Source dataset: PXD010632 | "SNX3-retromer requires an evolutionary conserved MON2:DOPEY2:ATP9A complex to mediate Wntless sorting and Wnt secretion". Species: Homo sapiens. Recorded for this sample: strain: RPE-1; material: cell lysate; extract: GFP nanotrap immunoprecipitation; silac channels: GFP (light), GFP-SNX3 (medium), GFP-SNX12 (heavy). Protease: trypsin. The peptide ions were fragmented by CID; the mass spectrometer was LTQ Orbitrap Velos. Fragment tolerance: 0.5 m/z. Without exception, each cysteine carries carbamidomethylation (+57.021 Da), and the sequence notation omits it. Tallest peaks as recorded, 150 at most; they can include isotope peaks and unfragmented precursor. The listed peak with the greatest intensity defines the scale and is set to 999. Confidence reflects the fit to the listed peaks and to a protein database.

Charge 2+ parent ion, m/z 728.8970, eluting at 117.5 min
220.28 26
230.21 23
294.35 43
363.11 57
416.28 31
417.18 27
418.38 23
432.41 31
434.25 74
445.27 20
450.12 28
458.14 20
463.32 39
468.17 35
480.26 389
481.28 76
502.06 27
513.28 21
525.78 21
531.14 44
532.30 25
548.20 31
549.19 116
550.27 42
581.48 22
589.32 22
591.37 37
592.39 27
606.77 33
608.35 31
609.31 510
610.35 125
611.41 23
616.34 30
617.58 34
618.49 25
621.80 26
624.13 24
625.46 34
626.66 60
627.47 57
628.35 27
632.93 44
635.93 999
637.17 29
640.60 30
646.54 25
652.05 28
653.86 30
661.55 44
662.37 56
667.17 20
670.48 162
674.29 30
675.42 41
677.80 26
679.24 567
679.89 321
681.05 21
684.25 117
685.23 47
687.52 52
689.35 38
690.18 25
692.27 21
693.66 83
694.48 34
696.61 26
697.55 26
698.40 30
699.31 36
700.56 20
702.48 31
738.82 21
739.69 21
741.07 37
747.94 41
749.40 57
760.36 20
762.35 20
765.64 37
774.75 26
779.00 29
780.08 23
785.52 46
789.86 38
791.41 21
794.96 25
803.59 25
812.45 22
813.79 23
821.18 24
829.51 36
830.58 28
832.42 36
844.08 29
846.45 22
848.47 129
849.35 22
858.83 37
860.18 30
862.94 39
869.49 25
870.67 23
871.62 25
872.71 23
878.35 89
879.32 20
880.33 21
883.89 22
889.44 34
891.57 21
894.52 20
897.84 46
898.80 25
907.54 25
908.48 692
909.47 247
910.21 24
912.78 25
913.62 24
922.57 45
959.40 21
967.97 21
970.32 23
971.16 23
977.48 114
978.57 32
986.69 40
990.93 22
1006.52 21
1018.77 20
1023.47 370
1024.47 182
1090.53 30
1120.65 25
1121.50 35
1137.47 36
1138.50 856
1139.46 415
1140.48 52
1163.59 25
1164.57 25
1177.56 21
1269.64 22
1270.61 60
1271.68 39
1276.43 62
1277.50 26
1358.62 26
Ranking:
1. VSK[+4.0251]DDWLEWLR[+6.0201] - 99%
Molecular formula: C61[13C]6H95[2H]4N17O19; Theoretical neutral mass: 1455.7756 Da; Error: +2.7 ppm; Bond coverage: 8 of 10; Protein match: Serine/threonine-protein kinase mTOR (MTOR, P42345); Position in protein: 1275-1285; Taxon: Homo sapiens
Peak identities: 480.26 (y3), 609.31 (y4), 908.48 (y6), 1023.47 (y7), 1138.50 (y8), 1270.61 (y9), 635.93 (y9 2+), 679.24 (y10 2+), 434.25 (b4), 549.19 (b5), 848.47 (b7), 977.48 (b8), 1163.59 (b9), 1006.52 (y7-NH3), 1121.50 (y8-NH3), 670.48 (y10-H2O 2+), 959.40 (b8-H2O), 481.28 (y3 13C), 550.27 (b5 13C), 610.35 (y4 13C), 849.35 (b7 13C), 909.47 (y6 13C), 978.57 (b8 13C), 1024.47 (y7 13C), 1139.46 (y8 13C), 1271.68 (y9 13C)